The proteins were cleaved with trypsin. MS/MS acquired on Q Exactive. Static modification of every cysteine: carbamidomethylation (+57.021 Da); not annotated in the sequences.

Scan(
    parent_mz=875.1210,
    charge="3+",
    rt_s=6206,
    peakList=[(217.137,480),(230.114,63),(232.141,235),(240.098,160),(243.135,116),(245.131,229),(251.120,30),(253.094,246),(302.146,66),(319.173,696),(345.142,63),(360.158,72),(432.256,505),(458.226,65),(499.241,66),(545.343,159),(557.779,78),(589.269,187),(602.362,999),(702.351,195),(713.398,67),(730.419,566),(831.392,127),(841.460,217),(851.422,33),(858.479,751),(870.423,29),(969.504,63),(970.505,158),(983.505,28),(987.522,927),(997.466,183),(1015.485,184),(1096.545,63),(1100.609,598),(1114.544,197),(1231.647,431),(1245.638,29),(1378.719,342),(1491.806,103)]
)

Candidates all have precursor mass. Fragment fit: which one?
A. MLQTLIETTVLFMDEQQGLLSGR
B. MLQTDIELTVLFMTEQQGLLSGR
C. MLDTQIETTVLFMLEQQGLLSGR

The peptide is MLDTQIETTVLFMLEQQGLLSGR (C). Matched b and y ions by option: 9 for A, 12 for B and 18 for C.

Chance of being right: 0.99
Matched peaks: y2 = 232.141 | y3 = 319.173 | y4 = 432.256 | y5 = 545.343 | y6 = 602.362 | y7 = 730.419 | y8 = 858.479 | y9 = 987.522 | y10 = 1100.609 | y11 = 1231.647 | y12 = 1378.719 | y13 = 1491.806 | b2 = 245.131 | b3 = 360.158 | b5 = 589.269 | b6 = 702.351 | b7 = 831.392 | b11 = 1245.638 | y3-NH3 = 302.146 | y7-NH3 = 713.398 | y8-NH3 = 841.460 | y9-H2O = 969.504 | y9-NH3 = 970.505 | b9-H2O = 1015.485 | b10-H2O = 1114.544 | a2 = 217.137 | int(TQ) = 230.114 | int(IE) = 243.135 | int(DTQ) = 345.142 | int(LDTQ) = 458.226